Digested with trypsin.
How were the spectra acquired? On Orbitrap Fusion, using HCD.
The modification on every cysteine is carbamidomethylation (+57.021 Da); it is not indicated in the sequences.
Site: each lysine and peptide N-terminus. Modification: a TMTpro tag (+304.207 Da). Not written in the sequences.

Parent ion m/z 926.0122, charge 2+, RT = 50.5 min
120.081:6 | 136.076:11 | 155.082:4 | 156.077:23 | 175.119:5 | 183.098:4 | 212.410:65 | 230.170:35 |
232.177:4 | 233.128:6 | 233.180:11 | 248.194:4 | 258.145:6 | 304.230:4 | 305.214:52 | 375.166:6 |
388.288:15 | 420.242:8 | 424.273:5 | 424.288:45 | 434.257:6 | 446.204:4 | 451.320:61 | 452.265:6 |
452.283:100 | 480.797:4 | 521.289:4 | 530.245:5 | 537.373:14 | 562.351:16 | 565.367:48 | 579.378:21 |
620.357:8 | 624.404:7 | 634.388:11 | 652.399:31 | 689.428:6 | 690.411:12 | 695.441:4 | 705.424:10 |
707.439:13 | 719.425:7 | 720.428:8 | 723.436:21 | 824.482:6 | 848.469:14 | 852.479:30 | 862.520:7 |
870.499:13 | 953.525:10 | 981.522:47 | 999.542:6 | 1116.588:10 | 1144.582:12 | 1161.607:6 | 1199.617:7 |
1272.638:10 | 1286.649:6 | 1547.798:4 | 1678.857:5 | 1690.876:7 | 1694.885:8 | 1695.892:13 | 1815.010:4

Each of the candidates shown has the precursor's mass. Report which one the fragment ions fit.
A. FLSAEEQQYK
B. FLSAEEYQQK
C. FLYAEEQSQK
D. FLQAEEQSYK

B
The b and y ions that match come to 11 for A, 15 for B, 6 for C and 4 for D.

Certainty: almost certain
Assigned peaks:
451.320 y1
579.378 y2
707.439 y3
870.499 y4
999.542 y5
1199.617 y7
1286.649 y8
452.283 b1
565.367 b2
652.399 b3
723.436 b4
852.479 b5
981.522 b6
1144.582 b7
1272.638 b8
562.351 y2-NH3
689.428 y3-H2O
690.411 y3-NH3
634.388 b3-H2O
705.424 b4-H2O
424.288 a1
537.373 a2
624.404 a3
695.441 a4
824.482 a5
953.525 a6
1116.588 a7
120.081 F immonium
136.076 Y immonium
305.214 tag ion